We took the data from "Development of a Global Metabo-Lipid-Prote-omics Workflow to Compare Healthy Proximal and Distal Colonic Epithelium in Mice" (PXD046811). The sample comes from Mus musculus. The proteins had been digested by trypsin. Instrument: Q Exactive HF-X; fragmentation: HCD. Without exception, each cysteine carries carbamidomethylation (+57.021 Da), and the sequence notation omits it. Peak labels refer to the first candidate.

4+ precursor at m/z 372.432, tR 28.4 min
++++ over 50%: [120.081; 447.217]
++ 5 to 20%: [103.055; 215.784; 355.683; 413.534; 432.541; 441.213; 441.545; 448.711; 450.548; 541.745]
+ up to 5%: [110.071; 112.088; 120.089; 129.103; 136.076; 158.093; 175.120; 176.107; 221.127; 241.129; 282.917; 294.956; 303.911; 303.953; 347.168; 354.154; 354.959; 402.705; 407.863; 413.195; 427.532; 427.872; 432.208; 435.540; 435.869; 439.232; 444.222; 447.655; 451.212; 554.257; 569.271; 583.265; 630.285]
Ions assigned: {"175.120": "y1", "439.232": "y3", "554.257": "y4", "355.683": "y5²⁺", "413.195": "y6²⁺", "448.711": "y7²⁺", "541.745": "y9²⁺", "413.534": "y10³⁺", "447.217": "y11³⁺", "158.093": "y1-NH3", "347.168": "y5-NH3²⁺", "221.127": "a2", "444.222": "internal TRGE", "112.088": "immonium R-NH3", "120.081": "immonium F", "136.076": "immonium Y"}
Ranked matches:
  FTRGEADRDTYR - firm
Chemical formula: C62H95N21O22; Calculated monoisotopic mass: 1485.6961 Da; Share of listed intensity explained: 74%